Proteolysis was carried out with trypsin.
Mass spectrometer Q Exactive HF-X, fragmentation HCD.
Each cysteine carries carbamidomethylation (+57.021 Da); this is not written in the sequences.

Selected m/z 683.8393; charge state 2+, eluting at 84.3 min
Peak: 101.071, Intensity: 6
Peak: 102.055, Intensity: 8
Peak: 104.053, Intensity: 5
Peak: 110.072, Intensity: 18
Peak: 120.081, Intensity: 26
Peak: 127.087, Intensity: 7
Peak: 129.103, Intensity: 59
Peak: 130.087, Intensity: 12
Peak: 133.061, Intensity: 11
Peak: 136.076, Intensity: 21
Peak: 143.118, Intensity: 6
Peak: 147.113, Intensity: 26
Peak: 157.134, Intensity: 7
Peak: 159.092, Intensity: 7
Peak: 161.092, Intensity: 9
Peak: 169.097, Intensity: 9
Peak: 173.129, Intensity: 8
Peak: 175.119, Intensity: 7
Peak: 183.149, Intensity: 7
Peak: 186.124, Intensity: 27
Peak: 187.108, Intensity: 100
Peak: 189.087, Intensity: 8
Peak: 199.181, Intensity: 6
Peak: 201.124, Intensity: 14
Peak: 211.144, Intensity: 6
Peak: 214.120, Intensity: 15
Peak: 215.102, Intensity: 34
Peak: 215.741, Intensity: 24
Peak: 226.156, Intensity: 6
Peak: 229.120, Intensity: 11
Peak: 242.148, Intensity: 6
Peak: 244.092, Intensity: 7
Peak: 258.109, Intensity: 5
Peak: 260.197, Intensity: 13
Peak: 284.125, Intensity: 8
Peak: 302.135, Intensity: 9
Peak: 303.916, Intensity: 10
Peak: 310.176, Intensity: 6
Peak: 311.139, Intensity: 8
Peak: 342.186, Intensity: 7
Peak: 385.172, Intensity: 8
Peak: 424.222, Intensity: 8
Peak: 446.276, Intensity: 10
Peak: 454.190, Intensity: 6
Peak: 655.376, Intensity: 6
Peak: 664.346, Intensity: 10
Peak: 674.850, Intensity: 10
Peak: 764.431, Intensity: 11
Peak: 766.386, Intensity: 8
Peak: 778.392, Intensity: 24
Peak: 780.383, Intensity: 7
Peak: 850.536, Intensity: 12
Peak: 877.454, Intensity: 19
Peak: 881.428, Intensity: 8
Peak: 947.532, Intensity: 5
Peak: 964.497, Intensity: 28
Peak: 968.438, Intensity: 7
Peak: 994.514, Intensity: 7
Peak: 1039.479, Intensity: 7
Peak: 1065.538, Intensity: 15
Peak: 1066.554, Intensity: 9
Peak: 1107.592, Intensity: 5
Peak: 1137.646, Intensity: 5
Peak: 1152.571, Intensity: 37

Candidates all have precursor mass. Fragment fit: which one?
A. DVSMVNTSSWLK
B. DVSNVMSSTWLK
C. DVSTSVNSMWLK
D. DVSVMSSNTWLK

C - DVSTSVNSMWLK.

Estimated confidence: high, 99%
Peak identities: a_2 (187.11), y_1-H2O (129.10), y_10 (1152.57), b_2 (215.10), y_8 (964.50), int(VN-CO) (186.12), y_1 (147.11), y_6 (778.39), y_7 (877.45), y_9 (1065.54), int(VN) (214.12), y_2 (260.20), y_1-NH3 (130.09), y_3 (446.28), y_5 (664.35), int(ST-CO) (161.09), b_3 (302.14), b_4-H2O (385.17), int(ST) (189.09), b_3-H2O (284.13), W immonium (159.09), M immonium (104.05)